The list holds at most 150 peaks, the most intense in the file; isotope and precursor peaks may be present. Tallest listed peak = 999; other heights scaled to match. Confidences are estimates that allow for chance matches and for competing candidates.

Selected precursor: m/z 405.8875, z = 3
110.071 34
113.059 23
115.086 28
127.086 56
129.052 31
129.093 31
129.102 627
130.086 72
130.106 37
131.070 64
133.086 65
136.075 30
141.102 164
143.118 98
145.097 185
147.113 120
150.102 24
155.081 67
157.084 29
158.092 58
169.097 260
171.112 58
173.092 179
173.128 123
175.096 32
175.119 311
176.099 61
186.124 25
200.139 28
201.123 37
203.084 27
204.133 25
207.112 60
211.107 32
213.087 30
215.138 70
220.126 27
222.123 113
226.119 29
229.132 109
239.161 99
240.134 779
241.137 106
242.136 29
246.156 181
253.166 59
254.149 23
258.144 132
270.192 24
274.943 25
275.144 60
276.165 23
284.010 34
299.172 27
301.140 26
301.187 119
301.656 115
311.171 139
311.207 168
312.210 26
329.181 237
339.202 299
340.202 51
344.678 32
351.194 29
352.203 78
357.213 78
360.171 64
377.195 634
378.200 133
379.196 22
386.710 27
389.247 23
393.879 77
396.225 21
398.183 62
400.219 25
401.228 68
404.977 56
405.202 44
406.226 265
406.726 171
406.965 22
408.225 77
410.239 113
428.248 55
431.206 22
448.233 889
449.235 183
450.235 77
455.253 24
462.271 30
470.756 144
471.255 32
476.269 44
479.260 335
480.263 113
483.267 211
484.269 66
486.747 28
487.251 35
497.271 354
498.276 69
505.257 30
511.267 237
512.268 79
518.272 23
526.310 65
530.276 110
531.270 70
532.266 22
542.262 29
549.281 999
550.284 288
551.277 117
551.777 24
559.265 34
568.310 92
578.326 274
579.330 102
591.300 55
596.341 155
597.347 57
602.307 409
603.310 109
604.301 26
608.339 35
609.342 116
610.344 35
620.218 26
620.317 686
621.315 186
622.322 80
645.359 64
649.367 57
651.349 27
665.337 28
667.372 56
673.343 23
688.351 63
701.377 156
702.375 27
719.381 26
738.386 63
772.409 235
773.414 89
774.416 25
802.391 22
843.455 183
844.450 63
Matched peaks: 175.119 (y1+), 246.156 (y2+), 377.195 (y3+), 448.233 (y4+), 549.281 (y5+), 275.144 (y5++), 620.317 (y6+), 719.381 (y7+), 258.144 (b2+), 497.271 (b5+), 596.341 (b6+), 667.372 (b7+), 158.092 (y1-NH3+), 229.132 (y2-NH3+), 360.171 (y3-NH3+), 431.206 (y4-NH3+), 531.270 (y5-H2O+), 602.307 (y6-H2O+), 301.656 (y6-H2O++), 701.377 (y7-H2O+), 351.194 (y7-H2O++), 772.409 (y8-H2O+), 386.710 (y8-H2O++), 843.455 (y9-H2O+), 470.756 (y10-H2O++), 240.134 (b2-H2O+), 169.097 (b3-H2O++), 408.225 (b4-H2O+), 479.260 (b5-H2O+), 578.326 (b6-H2O+), 649.367 (b7-H2O+), 143.118 (internal-AV-CO), 145.097 (internal-AT-CO), 155.081 (internal-AT-H2O), 171.112 (internal-AV), 173.092 (internal-AT), 203.084 (internal-AM), 339.202 (internal-PAAV), 410.239 (internal-PAAVA), 241.137 (b2-H2O+ isotope), 378.200 (y3+ isotope), 449.235 (y4+ isotope), 450.235 (y4+ 2nd isotope), 471.255 (y10-H2O++ isotope), 480.263 (b5-H2O+ isotope), 498.276 (b5+ isotope), 550.284 (y5+ isotope), 579.330 (b6-H2O+ isotope), 597.347 (b6+ isotope), 603.310 (y6-H2O+ isotope), 621.315 (y6+ isotope), 622.322 (y6+ 2nd isotope), 702.375 (y7-H2O+ isotope), 773.414 (y8-H2O+ isotope), 774.416 (y8-H2O+ 2nd isotope)
Putative IDs:
1. EKPAAVATAMAR	90%
2. EKAPAVATAMAR	5%
Modified residues: none
Elemental formula: C51H90N16O16S
Explained intensity: 63%
Backbone bonds with an ion: 8 of 11
Protein match: Fanconi anemia group I protein (FANCI, Q9NVI1)
Protein positions: 1231-1242
Taxon: Homo sapiens
Order not fixed by the main ion series: E1-K2, P3-A5

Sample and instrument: In terms of species, the sample is from Homo sapiens. Proteins were subjected to digestion with trypsin. Peptides were fragmented with HCD.